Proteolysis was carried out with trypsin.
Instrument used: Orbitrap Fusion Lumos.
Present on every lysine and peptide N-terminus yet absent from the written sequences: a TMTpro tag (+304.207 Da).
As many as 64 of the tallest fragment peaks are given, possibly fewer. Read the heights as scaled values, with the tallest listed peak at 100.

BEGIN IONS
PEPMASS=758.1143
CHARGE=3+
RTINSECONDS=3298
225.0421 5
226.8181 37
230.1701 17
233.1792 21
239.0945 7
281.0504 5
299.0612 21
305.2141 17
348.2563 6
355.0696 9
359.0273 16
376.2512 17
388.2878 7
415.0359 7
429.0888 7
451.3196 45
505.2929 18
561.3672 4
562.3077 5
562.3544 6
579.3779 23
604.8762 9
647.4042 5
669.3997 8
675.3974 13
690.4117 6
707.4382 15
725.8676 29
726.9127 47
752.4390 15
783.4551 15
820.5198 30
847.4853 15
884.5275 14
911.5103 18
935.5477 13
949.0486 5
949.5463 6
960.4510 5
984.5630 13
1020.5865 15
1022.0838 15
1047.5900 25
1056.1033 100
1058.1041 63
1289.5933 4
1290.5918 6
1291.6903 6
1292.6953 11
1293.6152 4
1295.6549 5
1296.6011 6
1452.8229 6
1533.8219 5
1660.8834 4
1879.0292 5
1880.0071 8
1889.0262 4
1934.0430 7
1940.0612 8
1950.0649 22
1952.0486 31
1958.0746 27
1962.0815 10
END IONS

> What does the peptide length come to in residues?
12 amino acid residues.

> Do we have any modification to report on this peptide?
No, none.

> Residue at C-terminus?
That is lysine (K).

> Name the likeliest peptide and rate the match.
AEGITKEDLQQK
ID confidence: 99%

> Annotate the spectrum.
b8++ = 726.91, y1+ = 451.32, y4+ = 820.52, y2+ = 579.38, b11++ = 911.51, b2+ = 505.29, whole tag = 305.21, b1+ = 376.25, p-NH3+++ = 752.44, b10++ = 847.49, y3+ = 707.44, b9++ = 783.46, y10++ = 884.53, y5+ = 935.55, b4+ = 675.40, b6++ = 604.88, b7++ = 669.40, y11++ isotope = 949.55, y3-NH3+ = 690.41, a1+ = 348.26, b8+ = 1452.82, y2-NH3+ = 562.35, a4+ = 647.40, y11++ = 949.05, y2-H2O+ = 561.37

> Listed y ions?
y1, y2, y3, y4, y5, y10 and y11.